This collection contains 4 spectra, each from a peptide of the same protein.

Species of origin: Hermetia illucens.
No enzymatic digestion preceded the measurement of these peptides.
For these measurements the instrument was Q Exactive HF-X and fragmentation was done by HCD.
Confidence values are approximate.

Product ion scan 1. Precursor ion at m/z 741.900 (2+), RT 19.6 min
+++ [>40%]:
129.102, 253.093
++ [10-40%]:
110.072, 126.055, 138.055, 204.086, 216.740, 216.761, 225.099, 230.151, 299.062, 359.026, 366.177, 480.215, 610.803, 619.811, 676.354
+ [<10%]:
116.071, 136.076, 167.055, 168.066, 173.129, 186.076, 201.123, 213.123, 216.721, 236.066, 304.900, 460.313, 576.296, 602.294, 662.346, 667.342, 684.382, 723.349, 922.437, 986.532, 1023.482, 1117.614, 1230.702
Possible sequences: {"DHINKDAQTKSLI": "99%"}
Fragment assignments: 110.072 [Imm-H]; 173.129 [internal-SL-CO]; 201.123 [internal-SL]; 225.099 [a2]; 230.151 [internal-TK]; 253.093 [b2]; 366.177 [b3]; 460.313 [y4]; 480.215 [b4]; 576.296 [b10^2+]; 610.803 [b11-H2O^2+]; 619.811 [b11^2+]; 667.342 [b12-H2O^2+]; 676.354 [b12^2+]; 684.382 [y12^2+]; 723.349 [b6]; 922.437 [b8]; 1023.482 [b9]; 1117.614 [y10]; 1230.702 [y11]

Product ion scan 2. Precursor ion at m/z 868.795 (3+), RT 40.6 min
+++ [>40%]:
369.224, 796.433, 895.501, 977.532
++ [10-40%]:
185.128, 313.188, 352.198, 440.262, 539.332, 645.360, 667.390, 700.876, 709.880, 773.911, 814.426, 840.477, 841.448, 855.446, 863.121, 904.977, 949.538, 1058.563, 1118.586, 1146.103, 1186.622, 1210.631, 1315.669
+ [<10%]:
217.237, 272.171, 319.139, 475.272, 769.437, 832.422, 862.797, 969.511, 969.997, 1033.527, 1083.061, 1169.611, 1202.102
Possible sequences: {"AIEWIRAHPSKEQYVEQVAPPR": "99%"}
Fragment assignments: 185.128 [b2]; 272.171 [y2]; 313.188 [internal-PSK]; 352.198 [y3-NH3]; 369.224 [y3]; 440.262 [y4]; 539.332 [y5]; 645.360 [b11^2+]; 667.390 [y6]; 700.876 [b12-H2O^2+]; 709.880 [b12^2+]; 769.437 [b6]; 773.911 [b13^2+]; 796.433 [y7]; 814.426 [y14^2+]; 840.477 [b7]; 855.446 [b14^2+]; 862.797 [parent-H2O^3+]; 863.121 [parent-NH3^3+]; 895.501 [y8]; 904.977 [b15^2+]; 949.538 [a8]; 977.532 [b8]; 1033.527 [b17^2+]; 1058.563 [y9]; 1083.061 [b18^2+]; 1118.586 [b19^2+]; 1146.103 [y19^2+]; 1186.622 [y10]; 1210.631 [y20^2+]; 1315.669 [y11]

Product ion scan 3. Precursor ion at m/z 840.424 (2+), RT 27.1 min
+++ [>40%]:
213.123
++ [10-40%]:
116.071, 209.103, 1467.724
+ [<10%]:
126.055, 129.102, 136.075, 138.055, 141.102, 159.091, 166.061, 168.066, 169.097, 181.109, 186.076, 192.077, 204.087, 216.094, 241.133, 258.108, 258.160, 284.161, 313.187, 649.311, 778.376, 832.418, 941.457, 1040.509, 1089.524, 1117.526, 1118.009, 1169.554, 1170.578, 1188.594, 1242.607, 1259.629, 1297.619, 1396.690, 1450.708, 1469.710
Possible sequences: {"AHPSKEQYVEQVAPP": "99%"}
Fragment assignments: 116.071 [y1]; 136.075 [Imm-Y]; 141.102 [internal-AP-CO]; 169.097 [internal-AP]; 181.109 [a2]; 209.103 [b2]; 213.123 [y2]; 258.108 [internal-EQ]; 284.161 [y3]; 313.187 [internal-PSK]; 649.311 [b11^2+]; 778.376 [b7]; 941.457 [b8]; 1040.509 [b9]; 1169.554 [b10]; 1297.619 [b11]; 1396.690 [b12]; 1450.708 [b13-NH3]; 1467.724 [b13]

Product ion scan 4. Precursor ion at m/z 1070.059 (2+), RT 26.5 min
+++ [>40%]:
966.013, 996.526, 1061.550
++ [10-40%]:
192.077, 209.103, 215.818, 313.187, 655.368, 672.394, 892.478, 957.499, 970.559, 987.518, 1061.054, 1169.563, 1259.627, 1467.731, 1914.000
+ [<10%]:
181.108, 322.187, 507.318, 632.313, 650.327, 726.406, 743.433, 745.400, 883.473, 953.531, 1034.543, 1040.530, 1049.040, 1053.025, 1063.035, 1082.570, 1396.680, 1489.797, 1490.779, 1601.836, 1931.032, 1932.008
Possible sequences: {"AHPSKEQYVEQVAPPRRF": "99%"}
Fragment assignments: 181.108 [a2]; 209.103 [b2]; 313.187 [internal-PSK]; 322.187 [y2]; 507.318 [internal-PPRR]; 632.313 [b6-H2O]; 650.327 [b6]; 655.368 [y5-NH3]; 672.394 [y5]; 726.406 [y6-NH3]; 743.433 [y6]; 745.400 [y12^2+]; 953.531 [y8-NH3]; 957.499 [y16-NH3^2+]; 966.013 [y16^2+]; 970.559 [y8]; 987.518 [b17^2+]; 1034.543 [y17^2+]; 1040.530 [b9]; 1061.054 [parent-H2O^2+]; 1061.550 [parent-NH3^2+]; 1082.570 [y9-NH3]; 1169.563 [b10]; 1396.680 [b12]; 1467.731 [b13]; 1489.797 [y12]; 1914.000 [y16-NH3]; 1931.032 [y16]

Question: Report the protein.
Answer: Uncharacterized protein (HERILL_LOCUS5475, A0A7R8YSD0).

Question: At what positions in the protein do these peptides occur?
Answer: DHINKDAQTKSLI (17-29), AIEWIRAHPSKEQYVEQVAPPR (101-122), AHPSKEQYVEQVAPP (107-121), AHPSKEQYVEQVAPPRRF (107-124).

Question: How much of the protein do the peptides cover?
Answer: Of 124 residues, they cover 37 (30%).